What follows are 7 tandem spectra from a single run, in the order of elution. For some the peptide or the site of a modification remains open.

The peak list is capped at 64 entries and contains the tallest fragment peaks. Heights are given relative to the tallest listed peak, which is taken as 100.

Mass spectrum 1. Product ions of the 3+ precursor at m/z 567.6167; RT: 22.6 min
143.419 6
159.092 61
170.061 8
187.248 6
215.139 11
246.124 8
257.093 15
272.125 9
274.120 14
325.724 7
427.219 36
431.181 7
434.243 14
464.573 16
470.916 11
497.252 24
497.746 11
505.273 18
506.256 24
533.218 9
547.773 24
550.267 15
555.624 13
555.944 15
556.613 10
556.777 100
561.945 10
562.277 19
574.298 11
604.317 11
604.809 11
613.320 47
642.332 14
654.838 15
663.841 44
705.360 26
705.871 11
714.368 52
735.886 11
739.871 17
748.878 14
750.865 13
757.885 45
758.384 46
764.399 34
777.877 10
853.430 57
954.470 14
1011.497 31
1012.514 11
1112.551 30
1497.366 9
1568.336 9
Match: WSTTLTGTPNHAGTTR
Certainty: secure, 99%
Other possibilities: none found
Modifications: none; Calculated monoisotopic mass: 1699.8278 Da; Error: +0.3 ppm; Bonds covered: 11 of 15; Residues whose order the peaks leave open: P9-N10, G13-R16
Peak identities:
159.092,Imm-W
215.139,int TL
246.124,a2
274.120,b2
427.219,y8++
434.243,y4
497.252,y10-H2O++
497.746,y10-NH3++
505.273,y5
506.256,y10++
547.773,y11-H2O++
556.777,y11++
561.945,prec-NH3+++
562.277,prec-NH3+++ M+1
604.317,y12-H2O++
604.809,y12-NH3++
613.320,y12++
642.332,y6
654.838,y13-H2O++
663.841,y13++
705.360,y14-H2O++
714.368,y14++
748.878,y15-H2O++
757.885,y15++
758.384,y15++ M+1
853.430,y8
954.470,y9
1011.497,y10
1112.551,y11

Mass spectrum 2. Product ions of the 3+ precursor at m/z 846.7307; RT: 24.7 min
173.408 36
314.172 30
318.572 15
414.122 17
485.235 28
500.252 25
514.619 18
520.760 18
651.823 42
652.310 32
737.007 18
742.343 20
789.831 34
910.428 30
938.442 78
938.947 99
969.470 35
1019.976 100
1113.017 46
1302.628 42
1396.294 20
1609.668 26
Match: AEIWYGSDSVQPNPAGHAHSGTTR
Certainty: uncertain, 60%
Other possibilities: none found
Peak identities:
314.172,b3
500.252,b4
651.823,y13++
742.343,y21+++
938.442,y19++
938.947,y19++ M+1
1019.976,y20++
1113.017,y21++
1302.628,y13

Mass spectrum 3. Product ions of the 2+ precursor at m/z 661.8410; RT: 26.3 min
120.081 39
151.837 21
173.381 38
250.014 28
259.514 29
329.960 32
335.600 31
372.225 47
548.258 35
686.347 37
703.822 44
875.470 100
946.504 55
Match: FTQAGEVFAPQK
Certainty: probable, 90%
Other possibilities: none found
Modifications: none; Calculated monoisotopic mass: 1321.6667 Da; Error: +0.6 ppm; Bonds covered: 3 of 11; Residues whose order the peaks leave open: F1-Q3, G5-A9, P10-K12
Peak identities:
120.081,Imm-F
372.225,y3
875.470,y8
946.504,y9

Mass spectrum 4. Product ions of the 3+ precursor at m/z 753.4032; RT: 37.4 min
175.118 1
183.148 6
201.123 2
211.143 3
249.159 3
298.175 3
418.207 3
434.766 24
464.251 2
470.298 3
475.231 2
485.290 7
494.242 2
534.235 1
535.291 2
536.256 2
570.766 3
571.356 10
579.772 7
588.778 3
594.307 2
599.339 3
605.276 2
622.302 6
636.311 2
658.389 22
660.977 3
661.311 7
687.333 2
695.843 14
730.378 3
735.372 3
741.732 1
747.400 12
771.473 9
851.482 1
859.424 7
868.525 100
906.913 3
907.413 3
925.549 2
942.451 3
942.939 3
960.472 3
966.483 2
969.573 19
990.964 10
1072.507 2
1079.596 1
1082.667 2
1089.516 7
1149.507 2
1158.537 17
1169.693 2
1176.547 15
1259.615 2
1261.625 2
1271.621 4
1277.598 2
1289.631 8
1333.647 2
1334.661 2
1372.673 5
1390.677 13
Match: KIDIEMETESLTPISPLSVR
Certainty: secure, 99%
Other possibilities: none found
Modifications: none; Calculated monoisotopic mass: 2257.1875 Da; Error: +0.1 ppm; Bonds covered: 13 of 19; Residues whose order the peaks leave open: K1-I4, P16-V19
Peak identities:
175.118,y1
183.148,int PI-CO
201.123,int SL
211.143,int PI
298.175,int PIS
434.766,y8++
470.298,b4
485.290,y9++
536.256,b9-H2O++
571.356,y5
579.772,b10-H2O++
588.778,b10++
599.339,b5
636.311,b11-H2O++
658.389,y6
687.333,b12-NH3++
695.843,b12++
730.378,b6
747.400,prec-H2O+++
771.473,y7
859.424,b7
868.525,y8
960.472,b8
969.573,y9
1082.667,y10
1089.516,b9
1158.537,b10-H2O
1169.693,y11
1176.547,b10
1271.621,b11-H2O
1289.631,b11
1372.673,b12-H2O
1390.677,b12

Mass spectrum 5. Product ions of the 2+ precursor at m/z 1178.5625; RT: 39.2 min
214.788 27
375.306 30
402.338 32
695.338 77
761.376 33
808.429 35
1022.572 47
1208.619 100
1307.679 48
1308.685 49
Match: ITDVDDFDQVDATLLTAM(ox)QTK
Certainty: probable, 90%
Other possibilities: none found
Modifications: oxidation on M18; Calculated monoisotopic mass: 2355.1152 Da; Error: -2.0 ppm; Bonds covered: 5 of 20; Residues whose order the peaks leave open: I1-Q9, D11-A12, T13-L14, T16-K21
Peak identities:
695.338,y6
808.429,y7
1022.572,y9
1208.619,y11
1307.679,y12
1308.685,y12 M+1

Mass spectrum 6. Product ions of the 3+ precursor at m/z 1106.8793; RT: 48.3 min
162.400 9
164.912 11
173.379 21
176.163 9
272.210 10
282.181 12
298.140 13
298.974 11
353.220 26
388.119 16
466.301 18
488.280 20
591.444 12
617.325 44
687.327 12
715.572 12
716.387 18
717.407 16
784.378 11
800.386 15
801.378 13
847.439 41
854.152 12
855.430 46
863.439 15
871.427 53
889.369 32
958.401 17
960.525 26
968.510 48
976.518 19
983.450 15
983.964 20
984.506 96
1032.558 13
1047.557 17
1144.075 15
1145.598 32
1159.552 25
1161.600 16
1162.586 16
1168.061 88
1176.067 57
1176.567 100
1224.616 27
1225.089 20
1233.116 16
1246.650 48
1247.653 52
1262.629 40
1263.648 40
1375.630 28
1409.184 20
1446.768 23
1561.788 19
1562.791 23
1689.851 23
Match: EM(ox)ELPALAIPEAYGGAGADSITNAIMVEELAR
Certainty: probable, 90%
Other possibilities: none found
Modifications: oxidation on M2; Calculated monoisotopic mass: 3317.6159 Da; Error: +0.0 ppm; Bonds covered: 13 of 31; Residues whose order the peaks leave open: E1-L7, P10-A16, G17-A18, S20-I21, N23-A24, E29-R32
Peak identities:
282.181,int LPA
298.140,int PEA
353.220,int PALA
388.119,b3-H2O
466.301,int PALAI
488.280,y4
617.325,y5
716.387,y6
800.386,b7
847.439,y7
871.427,b8
960.525,y8
984.506,b9
1145.598,y10
1159.552,y23-NH3++
1168.061,y23++
1224.616,y24++
1246.650,y11
1247.653,y11 M+1
1263.648,b12-H2O
1446.768,y13
1561.788,y14
1562.791,y14 M+1
1689.851,y16

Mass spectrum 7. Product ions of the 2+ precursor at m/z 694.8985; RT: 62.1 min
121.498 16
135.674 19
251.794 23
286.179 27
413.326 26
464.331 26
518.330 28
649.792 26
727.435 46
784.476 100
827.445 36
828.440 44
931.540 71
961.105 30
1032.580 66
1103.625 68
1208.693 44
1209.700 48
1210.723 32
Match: TAIATFGPSLAAIR
Certainty: probable, 90%
Other possibilities: none found
Modifications: none; Calculated monoisotopic mass: 1387.7823 Da; Error: +0.1 ppm; Bonds covered: 5 of 13; Residues whose order the peaks leave open: T1-I3, P8-R14
Peak identities:
286.179,b3
727.435,y7
784.476,y8
828.440,b9-H2O
931.540,y9
1032.580,y10
1103.625,y11

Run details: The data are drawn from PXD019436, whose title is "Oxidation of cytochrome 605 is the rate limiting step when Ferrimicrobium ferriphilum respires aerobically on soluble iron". The sample was sourced from Ferrimicrobium acidiphilum DSM 19497. The proteins were cleaved with trypsin. Spectra were acquired by HCD fragmentation; the instrument was Orbitrap Fusion.